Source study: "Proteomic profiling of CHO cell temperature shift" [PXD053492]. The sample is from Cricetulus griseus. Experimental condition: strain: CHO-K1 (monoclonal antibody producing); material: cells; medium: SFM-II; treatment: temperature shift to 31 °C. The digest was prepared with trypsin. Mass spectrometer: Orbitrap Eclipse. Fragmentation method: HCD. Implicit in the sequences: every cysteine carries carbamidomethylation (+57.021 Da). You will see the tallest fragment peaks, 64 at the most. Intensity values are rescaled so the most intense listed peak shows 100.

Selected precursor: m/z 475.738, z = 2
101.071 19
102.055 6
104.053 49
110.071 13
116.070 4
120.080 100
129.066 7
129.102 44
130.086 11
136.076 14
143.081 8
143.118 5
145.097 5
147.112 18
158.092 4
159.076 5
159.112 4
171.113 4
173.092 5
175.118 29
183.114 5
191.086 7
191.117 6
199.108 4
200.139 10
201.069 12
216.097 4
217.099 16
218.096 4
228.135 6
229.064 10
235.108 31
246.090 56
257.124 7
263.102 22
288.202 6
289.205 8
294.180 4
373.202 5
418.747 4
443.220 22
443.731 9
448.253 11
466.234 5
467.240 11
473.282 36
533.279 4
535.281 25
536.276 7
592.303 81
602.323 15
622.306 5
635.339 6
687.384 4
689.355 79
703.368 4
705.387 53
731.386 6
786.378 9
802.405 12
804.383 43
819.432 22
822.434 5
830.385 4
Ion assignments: y1 (175.118), y4 (448.253), y5 (535.281), y6 (592.303), y7 (705.387), y8 (819.432), b2 (246.090), y1-NH3 (158.092), y7-H2O (687.384), y8-NH3 (802.405), b2-NH3 (229.064), a2 (218.096), immonium M (104.053)
Hits:
* MNLGSSSVR: 99%
Theoretical neutral mass: 949.4651 Da
Intensity explained: 34%
Source protein: Target of Myb protein 1 isoform X1 (Tom1, A0A9J7FQP2)
Organism: Cricetulus griseus
Measured neutral mass: 949.461 Da
Probable second peptide in the scan: FDSEGQLR (2+, m/z 476.23): b2 (263.102), y2 (288.202), y4 (473.282), y5 (602.323), y6 (689.355), y7 (804.383)